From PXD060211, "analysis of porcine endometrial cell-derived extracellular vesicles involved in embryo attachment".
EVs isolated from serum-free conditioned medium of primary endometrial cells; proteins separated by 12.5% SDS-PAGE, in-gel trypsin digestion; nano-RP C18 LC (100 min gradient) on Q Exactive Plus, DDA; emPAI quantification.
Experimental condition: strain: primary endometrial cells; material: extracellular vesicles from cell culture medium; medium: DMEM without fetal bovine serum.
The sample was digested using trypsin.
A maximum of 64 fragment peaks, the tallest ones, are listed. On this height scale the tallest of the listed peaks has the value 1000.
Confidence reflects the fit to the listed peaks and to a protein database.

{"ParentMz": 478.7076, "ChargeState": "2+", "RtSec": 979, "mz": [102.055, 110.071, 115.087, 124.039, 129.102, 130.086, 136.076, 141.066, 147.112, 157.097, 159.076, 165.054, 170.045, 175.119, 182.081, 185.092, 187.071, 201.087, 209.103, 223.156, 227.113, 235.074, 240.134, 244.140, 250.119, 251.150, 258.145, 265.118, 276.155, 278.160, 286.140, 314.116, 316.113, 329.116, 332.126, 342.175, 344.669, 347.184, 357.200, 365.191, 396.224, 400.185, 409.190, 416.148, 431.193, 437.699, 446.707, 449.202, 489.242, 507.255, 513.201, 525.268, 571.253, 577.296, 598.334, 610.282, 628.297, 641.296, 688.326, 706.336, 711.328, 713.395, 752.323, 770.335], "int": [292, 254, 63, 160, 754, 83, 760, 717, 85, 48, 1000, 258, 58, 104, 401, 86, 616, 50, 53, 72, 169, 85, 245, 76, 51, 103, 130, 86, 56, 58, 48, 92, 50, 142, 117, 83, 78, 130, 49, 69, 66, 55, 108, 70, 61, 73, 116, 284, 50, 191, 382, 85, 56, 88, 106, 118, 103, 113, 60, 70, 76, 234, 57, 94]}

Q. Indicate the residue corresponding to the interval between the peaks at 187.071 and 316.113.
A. Measured gap 129.042 versus residue mass 129.043: a match to glutamate (E).

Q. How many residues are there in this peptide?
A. Peptide length = 8 residues.

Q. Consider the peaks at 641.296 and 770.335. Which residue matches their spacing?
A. The interval measures 129.039 and matches glutamate (E), residue mass 129.043.

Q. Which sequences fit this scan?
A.
1. GEEKPSM[Oxidation]Y	99%

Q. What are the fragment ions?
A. a2 = 159.076, Imm-Y = 136.076, b2 = 187.071, y1 = 182.081, y4 = 513.201, Imm-E = 102.055, y4-CH4SO = 449.202, y2 = 329.116, b6-H2O = 610.282, internal-PSM[Oxidation] = 332.126, parent-CH4SO(2+) = 446.707, y5 = 641.296, b6 = 628.297, y6 = 770.335, internal-PSM[Oxidation]-H2O = 314.116, y5-CH4SO = 577.296, y2-CH4SO = 265.118, b7-CH4SO = 711.328, y3 = 416.148, y6-CH4SO = 706.336, y6-H2O = 752.323, b3 = 316.113

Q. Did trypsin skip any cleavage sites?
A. Count: 0.

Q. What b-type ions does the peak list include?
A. b2, b3 and b6.